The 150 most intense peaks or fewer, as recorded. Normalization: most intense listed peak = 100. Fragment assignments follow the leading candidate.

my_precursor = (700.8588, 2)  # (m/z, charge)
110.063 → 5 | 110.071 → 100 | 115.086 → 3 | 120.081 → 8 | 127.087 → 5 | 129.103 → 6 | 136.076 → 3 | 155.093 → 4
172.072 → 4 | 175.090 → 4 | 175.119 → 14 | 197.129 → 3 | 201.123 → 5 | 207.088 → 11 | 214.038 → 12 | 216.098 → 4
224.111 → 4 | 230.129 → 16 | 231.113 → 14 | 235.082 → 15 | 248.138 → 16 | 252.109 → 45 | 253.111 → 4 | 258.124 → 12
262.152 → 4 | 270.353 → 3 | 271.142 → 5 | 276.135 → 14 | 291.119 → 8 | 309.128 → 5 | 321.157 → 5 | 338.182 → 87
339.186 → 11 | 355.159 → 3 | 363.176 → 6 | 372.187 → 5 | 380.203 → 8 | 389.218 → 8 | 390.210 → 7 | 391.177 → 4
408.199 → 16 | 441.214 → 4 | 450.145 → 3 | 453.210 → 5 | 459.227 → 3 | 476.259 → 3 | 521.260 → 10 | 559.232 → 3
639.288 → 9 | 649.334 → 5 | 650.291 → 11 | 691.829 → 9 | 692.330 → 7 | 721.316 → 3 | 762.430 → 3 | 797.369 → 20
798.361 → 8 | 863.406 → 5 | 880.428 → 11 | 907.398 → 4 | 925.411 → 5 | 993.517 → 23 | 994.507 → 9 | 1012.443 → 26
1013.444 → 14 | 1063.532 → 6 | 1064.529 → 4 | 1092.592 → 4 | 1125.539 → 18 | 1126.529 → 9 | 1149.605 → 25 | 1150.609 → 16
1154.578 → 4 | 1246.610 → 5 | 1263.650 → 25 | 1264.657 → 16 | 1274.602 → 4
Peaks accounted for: 175.119 is y1+ | 338.182 is y2+ | 453.210 is y3+ | 639.288 is y4+ | 880.428 is y6+ | 993.517 is y7+ | 1092.592 is y8+ | 1149.605 is y9+ | 1263.650 is y10+ | 252.109 is b2+ | 309.128 is b3+ | 408.199 is b4+ | 649.334 is b6+ | 762.430 is b7+ | 1063.532 is b9+ | 321.157 is y2-NH3+ | 863.406 is y6-NH3+ | 1246.610 is y10-NH3+ | 235.082 is b2-NH3+ | 291.119 is b3-H2O+ | 391.177 is b4-NH3+ | 224.111 is a2+ | 380.203 is a4+ | 172.072 is int. NG | 271.142 is int. NGV | 110.071 is Imm-H | 136.076 is Imm-Y | 253.111 is b2+ isotope | 339.186 is y2+ isotope | 1064.529 is b9+ isotope | 1150.609 is y9+ isotope | 1264.657 is y10+ isotope
Peptide: HNGVIQLWDYR
Confidence in the match: 99%
Runners-up: n/a
Chemical formula: C64H93N19O17
Calculated mass: 1399.6997 Da
Explained intensity: 58%
Bonds covered: 10 of 10
Protein: Coatomer subunit alpha (COPA, P53621)
Position in protein: 29-39
Taxon: Homo sapiens
Cleavage: one end was not made by the enzyme

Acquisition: The biological source of the sample is Homo sapiens. The sample: material: nuclear extract; genotype: doxycycline-inducible 3xFlag-VCX3A; extract: anti-Flag immunoprecipitate. For digestion, trypsin was used. Run on Q Exactive HF, fragmented with HCD.